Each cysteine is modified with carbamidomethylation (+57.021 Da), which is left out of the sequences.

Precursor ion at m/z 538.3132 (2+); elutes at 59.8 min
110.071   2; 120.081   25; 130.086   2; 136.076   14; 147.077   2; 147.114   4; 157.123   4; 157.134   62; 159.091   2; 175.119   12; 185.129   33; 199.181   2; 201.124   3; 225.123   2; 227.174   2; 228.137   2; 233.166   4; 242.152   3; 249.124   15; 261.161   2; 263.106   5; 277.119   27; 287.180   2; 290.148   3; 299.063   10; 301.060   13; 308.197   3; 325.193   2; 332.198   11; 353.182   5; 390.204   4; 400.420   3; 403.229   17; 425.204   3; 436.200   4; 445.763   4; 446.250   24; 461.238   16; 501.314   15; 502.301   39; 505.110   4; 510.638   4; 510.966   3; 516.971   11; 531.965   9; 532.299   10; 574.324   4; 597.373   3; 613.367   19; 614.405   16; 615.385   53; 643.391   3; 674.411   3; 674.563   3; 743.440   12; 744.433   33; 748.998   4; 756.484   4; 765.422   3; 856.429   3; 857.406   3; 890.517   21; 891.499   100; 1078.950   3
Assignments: y1 175.119; y2 290.148; y3 403.229; y4 502.301; y5 615.385; y5^2+ 308.197; y6 744.433; y7 891.499; y7^2+ 446.250; b2 185.129; b3 332.198; b4 461.238; b5 574.324; a2 157.134; int. IF-28 233.166; int. FE-28 249.124; int. IF 261.161; int. FE 277.119; int. IFE 390.204; imm. F 120.081
Candidate sequences: {"AIFEIVLN[Deamidated]R": "99%"}
Theoretical neutral mass: 1074.6073 Da
Precursor mass error: +4.2 ppm
Share of listed intensity explained: 66%
Bonds covered: 7 of 8
Observed mass: 1074.612 Da

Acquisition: Origin (species): Homo sapiens. Digestion was done with trypsin. Fragment ions were generated by HCD.